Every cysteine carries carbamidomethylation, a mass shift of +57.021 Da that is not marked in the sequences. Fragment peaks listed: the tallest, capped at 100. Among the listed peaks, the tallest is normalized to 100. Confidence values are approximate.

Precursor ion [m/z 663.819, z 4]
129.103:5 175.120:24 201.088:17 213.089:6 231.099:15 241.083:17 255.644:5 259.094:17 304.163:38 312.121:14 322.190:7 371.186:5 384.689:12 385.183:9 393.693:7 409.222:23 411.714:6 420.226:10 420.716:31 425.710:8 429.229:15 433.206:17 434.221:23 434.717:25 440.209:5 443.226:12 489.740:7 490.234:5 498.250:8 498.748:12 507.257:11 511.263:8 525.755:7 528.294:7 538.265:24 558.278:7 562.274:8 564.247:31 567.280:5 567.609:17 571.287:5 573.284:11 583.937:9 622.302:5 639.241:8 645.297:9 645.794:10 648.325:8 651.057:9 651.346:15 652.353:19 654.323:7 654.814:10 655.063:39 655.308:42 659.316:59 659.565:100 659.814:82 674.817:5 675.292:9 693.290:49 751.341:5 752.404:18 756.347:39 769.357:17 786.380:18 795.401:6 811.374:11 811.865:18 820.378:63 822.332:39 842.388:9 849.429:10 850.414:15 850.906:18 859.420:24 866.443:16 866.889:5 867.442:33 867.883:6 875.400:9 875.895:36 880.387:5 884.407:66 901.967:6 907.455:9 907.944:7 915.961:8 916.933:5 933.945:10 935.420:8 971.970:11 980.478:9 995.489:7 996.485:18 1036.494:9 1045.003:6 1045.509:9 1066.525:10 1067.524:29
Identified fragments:
- 175.120: y1 +R
- 304.163: y2 +E
- 433.206: y3 +E
- 564.247: y4 +M
- 693.290: y5 +E
- 822.332: y6 +E
- 935.420: y7 +L
- 674.817: y10^2 +REQ
- 756.347: y11^2 +Y
- 820.378: y12^2 +Q
- 884.407: y13^2 +Q
- 933.945: y14^2 +V
- 528.294: b4
- 786.380: b6 +EE
- 393.693: b6^2
- 443.226: b7^2 +V
- 507.257: b8^2 +Q
- 571.287: b9^2 +Q
- 859.420: b13^2
- 573.284: b13^3
- 915.961: b14^2 +L
- 980.478: b15^2 +E
- 1045.003: b16^2 +E
- 811.374: y12-H2O^2
- 811.865: y12-NH3^2
- 875.400: y13-H2O^2
- 875.895: y13-NH3^2
- 511.263: b4-NH3
- 255.644: b4-H2O^2
- 769.357: b6-NH3
- 384.689: b6-H2O^2
- 385.183: b6-NH3^2
- 867.442: b7-H2O
- 434.221: b7-H2O^2
- 434.717: b7-NH3^2
- 995.489: b8-H2O
- 996.485: b8-NH3
- 498.250: b8-H2O^2
- 498.748: b8-NH3^2
- 850.414: b13-H2O^2
- 850.906: b13-NH3^2
- 907.455: b14-NH3^2
- 971.970: b15-NH3^2
- 1036.494: b16-NH3^2
- 659.316: precursor-H2O^4
- 659.565: precursor-NH3^4
- 231.099: EE-CO internal
- 241.083: EE-H2O internal
- 259.094: EE internal
- 659.814: precursor-NH3^4 M+1
- 1045.509: b16^2 M+1
Peptide candidates:
#1 QKRDEEVQQYREQLEEMEER	99%
Modified residues: none
Cleavages seen: 13 of 19
Protein: Syncoilin (SYNC, Q9H7C4)
Organism: Homo sapiens
Residues the ladder does not order: Q1-D4, R11-Q13

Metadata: Sample species: Homo sapiens. Digestion was done with trypsin. The data were collected using HCD fragmentation.